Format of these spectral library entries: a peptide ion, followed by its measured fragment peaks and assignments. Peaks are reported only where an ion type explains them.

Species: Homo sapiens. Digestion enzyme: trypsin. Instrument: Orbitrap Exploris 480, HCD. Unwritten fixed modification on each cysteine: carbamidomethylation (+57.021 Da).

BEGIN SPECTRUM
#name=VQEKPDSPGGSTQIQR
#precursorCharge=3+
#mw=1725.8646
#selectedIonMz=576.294
Mass  Intensity  Annotation
175.118  78  y1
202.080  48  int GGS
211.107  100  b2-NH3
213.086  46  int PD
228.134  147  b2
230.113  65  int TQ
240.134  95  int EK-H2O
258.145  81  int EK
286.149  55  y2-NH3
303.175  61  y2
384.188  126  b7-NH3 2+
416.259  105  y3
463.241  50  y9-H2O 2+
472.252  302  y9 2+
544.318  170  y4
564.770  999  y11-NH3 2+
621.802  138  y12 2+
645.364  152  y5
647.312  63  b13-H2O 2+
685.850  90  y13 2+
697.348  58  b6
732.402  67  y6
741.371  104  y14-H2O 2+
750.374  195  y14 2+
766.361  66  b7-H2O
768.371  122  b15-NH3 2+
784.385  210  b7
789.419  147  y7
805.388  124  y15-H2O 2+
805.893  145  y15-NH3 2+
814.407  90  y15 2+
846.438  388  y8
943.488  200  y9
1030.524  80  y10
1242.606  129  y12
END SPECTRUM
Estimated probability: 0.99

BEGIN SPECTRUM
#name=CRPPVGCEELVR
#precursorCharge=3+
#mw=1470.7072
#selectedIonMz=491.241
Mass  Intensity  Annotation
133.042  240  a1
158.092  29  y1-NH3
159.073  35  b2 2+
175.118  257  y1
190.064  52  int GC-CO
197.127  23  int PV
207.598  192  b3 2+
218.059  93  int GC
256.125  284  b4 2+
259.093  30  int EE
274.186  124  y2
290.079  27  int CE
300.111  172  b2-NH3
305.658  69  b5 2+
317.137  572  b2
334.169  57  b6 2+
347.102  40  int GCE
387.270  247  y3
394.192  46  y6-H2O 2+
403.199  139  y6 2+
414.189  640  b3
478.704  27  b8 2+
498.302  67  y4-H2O
516.311  548  y4
529.765  34  y9 2+
578.292  177  y10 2+
582.314  218  a5
610.310  441  b5
627.348  136  y5-H2O
639.338  31  a6
640.270  26  int PPVGCE
645.353  750  y5
667.330  477  b6
736.353  82  prec 2+
799.370  24  a7
805.384  250  y6
827.355  143  b7
862.405  999  y7
956.408  37  b8
961.476  78  y8
END SPECTRUM
Estimated probability: 0.99

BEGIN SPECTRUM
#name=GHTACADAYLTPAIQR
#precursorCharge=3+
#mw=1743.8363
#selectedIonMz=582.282
Mass  Intensity  Annotation
110.071  60  H immonium
133.042  25  C(cam) immonium
136.075  556  Y immonium
167.092  23  a2
169.096  31  int PA
175.118  69  y1
187.142  21  int LT-CO
195.087  73  b2
207.112  25  int AY-CO
215.138  39  int LT
235.105  23  int AY
249.158  25  int YL-CO
277.151  23  int YL
292.678  298  y5 2+
296.133  51  b3
303.176  39  y2
343.202  50  y6 2+
357.135  34  b7 2+
378.201  18  int YLT
390.741  18  y7-H2O 2+
392.655  58  b8 2+
416.259  55  y3
474.190  27  b9 2+
487.294  119  y4
527.207  35  b5
567.321  33  y5-NH3
584.347  999  y5
598.241  37  b6
685.396  421  y6
695.257  30  b7-H2O
713.263  140  b7
756.305  41  a8
766.289  66  b8-H2O
780.469  68  y7-H2O
784.299  418  b8
798.475  203  y7
929.359  42  b9-H2O
947.360  333  b9
961.547  52  y8
1060.460  85  b10
1161.508  23  b11
END SPECTRUM
Estimated probability: 0.99

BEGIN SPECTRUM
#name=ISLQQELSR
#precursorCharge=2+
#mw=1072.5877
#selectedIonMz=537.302
Mass  Intensity  Annotation
173.128  377  a2
175.120  113  y1
183.111  71  b2-H2O
201.124  471  b2
262.151  119  y2
296.198  164  b3-H2O
371.696  134  y6-H2O 2+
375.237  143  y3
428.728  96  y7-NH3 2+
437.243  73  y7 2+
486.272  59  y4-H2O
504.271  297  y4
615.311  79  y5-NH3
632.333  884  y5
743.372  156  y6-NH3
760.393  835  y6
873.475  599  y7
942.483  114  y8-H2O
960.507  999  y8
END SPECTRUM
Estimated probability: 0.99

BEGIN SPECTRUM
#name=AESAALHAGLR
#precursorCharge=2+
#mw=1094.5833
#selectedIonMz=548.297
Mass  Intensity  Annotation
110.071  111  H immonium
159.076  56  int SA
173.091  721  a2
175.118  340  y1
201.086  588  b2
230.113  114  int SAA
270.108  167  b3-H2O
277.163  125  y5 2+
288.118  206  b3
331.162  48  a4
333.708  82  y6 2+
341.144  173  b4-H2O
343.197  41  int SAAL
345.222  133  y3
359.154  109  b4
369.222  135  y7 2+
396.231  33  y8-NH3 2+
402.198  47  a5
404.742  154  y8 2+
412.181  72  b5-H2O
416.261  401  y4
430.193  164  b5
439.254  76  y9-H2O 2+
448.257  739  y9 2+
503.779  132  y10-H2O 2+
512.779  135  y10 2+
536.292  44  y5-NH3
543.277  47  b6
553.318  953  y5
666.401  605  y6
720.418  38  y7-NH3
737.440  711  y7
808.478  293  y8
877.494  47  y9-H2O
895.509  999  y9
END SPECTRUM
Estimated probability: 0.99